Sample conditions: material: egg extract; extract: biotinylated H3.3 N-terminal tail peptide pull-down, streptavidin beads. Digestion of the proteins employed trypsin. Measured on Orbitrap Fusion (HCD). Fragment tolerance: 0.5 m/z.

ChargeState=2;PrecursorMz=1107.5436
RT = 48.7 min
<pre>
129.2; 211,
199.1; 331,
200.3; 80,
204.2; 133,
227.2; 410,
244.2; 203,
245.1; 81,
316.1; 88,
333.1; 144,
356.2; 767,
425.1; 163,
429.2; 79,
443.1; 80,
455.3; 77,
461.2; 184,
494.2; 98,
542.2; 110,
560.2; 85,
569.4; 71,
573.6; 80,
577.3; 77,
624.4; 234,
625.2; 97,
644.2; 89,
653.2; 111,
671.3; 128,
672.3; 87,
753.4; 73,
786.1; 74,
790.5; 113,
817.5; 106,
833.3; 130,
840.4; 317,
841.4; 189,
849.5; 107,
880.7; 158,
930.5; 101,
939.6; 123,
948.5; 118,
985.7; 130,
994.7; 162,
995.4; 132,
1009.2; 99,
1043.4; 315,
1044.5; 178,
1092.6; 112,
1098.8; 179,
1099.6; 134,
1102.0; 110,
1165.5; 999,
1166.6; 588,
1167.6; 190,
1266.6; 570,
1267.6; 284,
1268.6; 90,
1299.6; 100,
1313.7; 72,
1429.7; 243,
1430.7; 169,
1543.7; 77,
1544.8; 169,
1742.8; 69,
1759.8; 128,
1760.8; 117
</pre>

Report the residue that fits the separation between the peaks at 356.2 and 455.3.
The match is valine (V): gap 99.1, residue mass 99.1.

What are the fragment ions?
204.2 y2; 333.1 y3; 461.2 y4; 624.4 y5; 753.4 y6; 840.4 y7; 939.6 y8; 1165.5 y10; 1266.6 y11; 1429.7 y12; 1543.7 y13; 1759.8 y15; 994.7 y17^2+; 227.2 b2; 356.2 b3; 455.3 b4; 542.2 b5; 671.3 b6; 948.5 b8; 129.2 y1-18; 316.1 y3-17; 1742.8 y15-17; 653.2 b6-18; 930.5 b8-18; 199.1 a2; 1098.8 parent-18^2+; 625.2 y5 isotope; 841.4 y7 isotope; 1166.6 y10 isotope; 1267.6 y11 isotope; 1430.7 y12 isotope; 1760.8 y15 isotope

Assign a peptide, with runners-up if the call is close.
LLEVSENYTPEVSEYKEGK (confident, 99%)

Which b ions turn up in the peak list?
b2, b3, b4, b5, b6 and b8.